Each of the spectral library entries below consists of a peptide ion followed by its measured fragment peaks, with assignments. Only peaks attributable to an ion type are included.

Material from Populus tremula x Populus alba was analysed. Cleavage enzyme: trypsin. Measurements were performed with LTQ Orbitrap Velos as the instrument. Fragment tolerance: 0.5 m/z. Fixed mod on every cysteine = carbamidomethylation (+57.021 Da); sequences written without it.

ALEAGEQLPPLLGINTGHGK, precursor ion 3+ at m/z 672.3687
* 1203.71  438 "y12"
* 1119.74  227 "b11"
* 916.34  4792 "y18++"
* 907.41  887 "y18-H2O++ or y18-NH3++"
* 851.73  6908 "y17++"
* 816.19  9999 "y16++"
* 813.59  833 "b8 iso1"
* 812.51  1870 "b8"
* 807.37  856 "y16-H2O++ or y16-NH3++"
* 787.80  2445 "y15++"
* 783.49  558 "y8"
* 723.16  2993 "y14++"
* 714.08  1099 "y14-H2O++"
* 659.06  3906 "y13++"
* 610.94  3427 "y18+++"
* 605.33  1916 "y18-H2O+++ or y18-NH3+++"
* 602.54  8764 "y12++"
* 571.18  712 "b6"
* 568.12  531 "y17+++"
* 499.35  414 "y5"
* 442.26  402 "b5"
* 385.27  649 "b4"
* 314.13  627 "b3"
Chance of being right: 0.99

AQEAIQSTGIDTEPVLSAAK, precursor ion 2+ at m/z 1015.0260
* 1653.97  1558 "b16"
* 1540.98  3012 "b15"
* 1517.95  2127 "y15 iso1"
* 1517.00  2787 "y15"
* 1344.89  1678 "b13"
* 1327.81  1666 "b13-NH3"
* 1301.84  2584 "y13"
* 1215.72  3137 "b12"
* 1201.77  7026 "y12 iso1"
* 1200.70  8910 "y12"
* 1143.72  1907 "y11"
* 1114.65  3005 "b11"
* 1031.65  3692 "y10 iso1"
* 1030.71  9999 "y10"
* 999.70  4364 "b10"
* 979.84  3269 "y19++"
* 915.69  3083 "y9"
* 868.54  1641 "b9-H2O"
* 829.51  3198 "b8"
* 814.57  3630 "y8"
* 811.47  1838 "b8-H2O"
* 686.47  2837 "y7 iso1"
* 685.52  9247 "y7"
* 641.59  2995 "b6"
* 496.30  1376 "b5-NH3"
Chance of being right: 0.99

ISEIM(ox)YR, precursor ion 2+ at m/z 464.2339
* 815.51  2461 "y6 iso1"
* 814.45  4350 "y6"
* 728.43  2636 "y5 iso1"
* 727.37  9999 "y5"
* 709.44  230 "y5-H2O"
* 599.41  738 "y4 iso1"
* 598.39  2671 "y4"
* 485.43  1063 "y3"
* 455.38  6005 "precursor-H2O++"
* 443.17  853 "b4"
* 364.43  1269 "y5++"
* 355.36  1043 "y5-H2O++"
* 338.29  907 "y2"
* 330.23  540 "b3"
* 312.18  1097 "b3-H2O"
* 201.12  2290 "b2"
* 183.11  406 "b2-H2O"
* 175.12  363 "y1"
* 173.08  807 "a2"
Chance of being right: 0.99

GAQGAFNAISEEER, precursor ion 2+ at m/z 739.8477
* 1223.76  1426 "y11 iso1"
* 1222.67  2156 "y11"
* 1175.72  760 "b12"
* 1165.66  774 "y10"
* 1095.64  2646 "y9 iso1"
* 1094.68  4575 "y9"
* 1047.66  486 "b11 iso1"
* 1046.71  923 "b11"
* 1028.63  693 "b11-H2O"
* 948.57  2541 "y8 iso1"
* 947.62  5053 "y8"
* 918.52  523 "b10 iso1"
* 917.56  982 "b10"
* 900.59  832 "b10-NH3"
* 833.43  2717 "y7"
* 831.54  1035 "b9 iso1"
* 830.45  4138 "b9"
* 813.49  3222 "b9-NH3"
* 812.45  1420 "b9-H2O"
* 762.43  5000 "y6"
* 730.82  2881 "precursor-H2O++"
* 700.36  4350 "b8-NH3"
* 676.09  6503 "y12++"
* 650.37  2187 "y5 iso1"
* 649.31  9999 "y5"
* 563.35  510 "y4 iso1"
* 562.35  1963 "y4"
* 532.45  1515 "b6"
* 504.36  406 "a6"
* 433.27  2112 "y3"
* 385.22  474 "b5"
* 368.25  646 "b5-NH3"
Chance of being right: 0.99

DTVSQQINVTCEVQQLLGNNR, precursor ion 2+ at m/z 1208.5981
* 1958.10  4907 "b17 iso1"
* 1957.06  5414 "b17"
* 1940.07  1963 "b17-H2O iso1"
* 1939.11  2217 "b17-H2O"
* 1845.07  1926 "b16 iso1"
* 1843.99  2610 "b16"
* 1827.93  1197 "b16-NH3 iso1"
* 1827.03  1703 "b16-NH3"
* 1825.96  1150 "b16-H2O"
* 1758.05  1378 "y15"
* 1730.93  2059 "b15"
* 1645.96  5668 "y14 iso1"
* 1644.88  7944 "y14"
* 1627.92  2182 "y14-NH3"
* 1603.83  1653 "b14 iso1"
* 1602.92  2145 "b14"
* 1585.91  1533 "b14-NH3"
* 1584.89  1283 "b14-H2O"
* 1531.00  1926 "y13"
* 1475.83  1716 "b13 iso1"
* 1474.83  2610 "b13"
* 1456.76  1248 "b13-H2O"
* 1432.78  6288 "y12 iso1"
* 1431.75  9999 "y12"
* 1414.77  1473 "y12-NH3"
* 1331.72  2636 "y11 iso1"
* 1330.75  4770 "y11"
* 1171.76  1102 "y10 iso1"
* 1170.75  2119 "y10"
* 1086.65  1743 "b10"
* 1069.71  1103 "b10-NH3"
* 1051.13  2827 "y18++"
* 1042.70  1290 "y9 iso1"
* 1041.70  2641 "y9"
* 986.54  2695 "b9 iso1"
* 985.49  6908 "b9"
* 967.55  1251 "b9-H2O"
* 943.62  3847 "y8 iso1"
* 942.49  9442 "y8"
* 925.58  1705 "y8-NH3"
* 815.47  1183 "y7 iso1"
* 814.57  4829 "y7"
* 772.46  2201 "b7"
* 686.41  4414 "y6"
* 573.21  3466 "y5"
* 461.19  1377 "y4 iso1"
* 460.14  6454 "y4"
Chance of being right: 0.99